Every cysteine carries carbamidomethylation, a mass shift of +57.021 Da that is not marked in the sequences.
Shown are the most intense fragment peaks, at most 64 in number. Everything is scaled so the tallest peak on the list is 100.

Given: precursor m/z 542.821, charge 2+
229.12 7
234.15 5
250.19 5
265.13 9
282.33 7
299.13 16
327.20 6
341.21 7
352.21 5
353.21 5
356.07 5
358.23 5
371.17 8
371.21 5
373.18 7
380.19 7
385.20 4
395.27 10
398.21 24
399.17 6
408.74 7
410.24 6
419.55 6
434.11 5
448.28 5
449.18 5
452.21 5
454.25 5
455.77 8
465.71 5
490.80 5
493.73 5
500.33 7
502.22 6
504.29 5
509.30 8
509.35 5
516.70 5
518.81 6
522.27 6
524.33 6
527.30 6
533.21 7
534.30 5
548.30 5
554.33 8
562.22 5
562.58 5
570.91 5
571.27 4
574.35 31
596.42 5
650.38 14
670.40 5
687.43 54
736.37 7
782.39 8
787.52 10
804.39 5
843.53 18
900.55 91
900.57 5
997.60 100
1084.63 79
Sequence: SPGGVINLISK [toss-up, 50%]; alternatively SPGGVINLLSK [toss-up, 50%]
These differ only by I and L, which have the same mass.
Observed mass: 1083.627 Da
Explained peaks, assuming the first:
997.60	y(10)
900.55	y(9)
1084.63	prec
687.43	y(6)
574.35	y(5)
398.21	b(5)
843.53	y(8)
299.13	b(4)
380.19	b(5)-H2O
327.20	VIN internal
490.80	y(10)-NH3++
234.15	y(2)
534.30	prec-NH3++

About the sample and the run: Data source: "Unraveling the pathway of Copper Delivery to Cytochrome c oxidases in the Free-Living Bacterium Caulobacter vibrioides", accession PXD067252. This one is from Caulobacter vibrioides NA1000. Sample conditions: strain: NA1000; material: whole cells. Proteolysis was carried out with trypsin. The instrument in this experiment was timsTOF Pro.